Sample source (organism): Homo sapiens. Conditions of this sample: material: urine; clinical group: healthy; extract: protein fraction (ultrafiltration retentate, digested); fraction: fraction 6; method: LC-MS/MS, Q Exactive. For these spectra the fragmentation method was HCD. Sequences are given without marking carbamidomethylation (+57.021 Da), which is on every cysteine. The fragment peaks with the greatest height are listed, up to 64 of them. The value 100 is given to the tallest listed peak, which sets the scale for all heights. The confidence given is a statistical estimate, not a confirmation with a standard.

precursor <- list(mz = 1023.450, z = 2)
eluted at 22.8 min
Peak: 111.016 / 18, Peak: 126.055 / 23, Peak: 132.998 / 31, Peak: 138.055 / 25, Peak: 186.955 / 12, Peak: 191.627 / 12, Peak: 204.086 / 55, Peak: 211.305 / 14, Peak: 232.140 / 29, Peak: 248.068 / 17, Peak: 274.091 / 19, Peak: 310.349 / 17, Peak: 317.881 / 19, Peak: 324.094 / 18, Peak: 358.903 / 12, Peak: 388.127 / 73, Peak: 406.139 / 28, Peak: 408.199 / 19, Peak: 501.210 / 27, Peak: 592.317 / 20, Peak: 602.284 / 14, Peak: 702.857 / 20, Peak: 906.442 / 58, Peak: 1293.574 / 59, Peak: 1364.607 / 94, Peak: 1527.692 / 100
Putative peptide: CSGTIYAEEEGQETMKGR, fairly confident, 90%
Calculated monoisotopic mass: 2044.8830 Da
Matched intensity: 61%
Protein match: CMRF35-like molecule 9 (CD300LG, Q6UXG3)
Observed mass: 2044.885 Da
Peaks accounted for:
232.140,y2
248.068,b2
388.127,b4-18
406.139,b4
501.210,b5-18
592.317,y5
906.442,y8
1293.574,y11
1364.607,y12
1527.692,y13